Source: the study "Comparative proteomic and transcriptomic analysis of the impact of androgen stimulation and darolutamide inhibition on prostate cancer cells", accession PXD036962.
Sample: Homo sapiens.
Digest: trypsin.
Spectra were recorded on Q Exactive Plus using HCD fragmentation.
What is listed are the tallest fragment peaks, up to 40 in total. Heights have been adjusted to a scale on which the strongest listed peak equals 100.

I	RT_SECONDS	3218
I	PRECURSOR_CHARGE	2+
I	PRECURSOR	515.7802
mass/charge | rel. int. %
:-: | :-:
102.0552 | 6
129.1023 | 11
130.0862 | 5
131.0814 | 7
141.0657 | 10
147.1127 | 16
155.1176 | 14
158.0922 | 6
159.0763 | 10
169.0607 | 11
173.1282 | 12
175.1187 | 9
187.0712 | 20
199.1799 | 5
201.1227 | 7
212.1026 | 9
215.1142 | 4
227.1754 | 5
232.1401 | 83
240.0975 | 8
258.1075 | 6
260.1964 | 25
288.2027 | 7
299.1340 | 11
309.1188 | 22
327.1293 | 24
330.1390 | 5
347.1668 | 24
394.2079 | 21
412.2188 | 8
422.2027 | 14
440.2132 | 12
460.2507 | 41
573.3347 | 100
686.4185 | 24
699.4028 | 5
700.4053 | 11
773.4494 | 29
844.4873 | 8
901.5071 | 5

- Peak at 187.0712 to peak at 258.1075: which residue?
  It works out to 71.0363, which fits alanine (A) (residue mass 71.0371).

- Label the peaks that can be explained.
  102.06: a1, 158.09: y1-NH3, 159.08: a2, 169.06: b2-H2O, 173.13: int. SI-CO, 175.12: y1, 187.07: b2, 199.18: int. IL-CO, 201.12: int. SI, 215.11: y2-NH3, 227.18: int. IL, 232.14: y2, 240.10: b3-H2O, 258.11: b3, 327.13: b4-H2O, 330.14: y3-NH3, 347.17: y3, 440.21: b5-H2O, 460.25: y4, 573.33: y5, 686.42: y6, 773.45: y7, 844.49: y8, 901.51: y9

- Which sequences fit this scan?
  EGASILLDGR
P(correct): 99%

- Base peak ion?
  The peak at m/z 573.3347 is y5: the last 5 residues (LLDGR), charge 1+.

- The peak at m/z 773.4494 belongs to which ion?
  m/z 773.4494 represents y7, namely the last 7 residues (SILLDGR), charge 1+.

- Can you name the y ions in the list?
  y1, y2, y3, y4, y5, y6, y7, y8 and y9.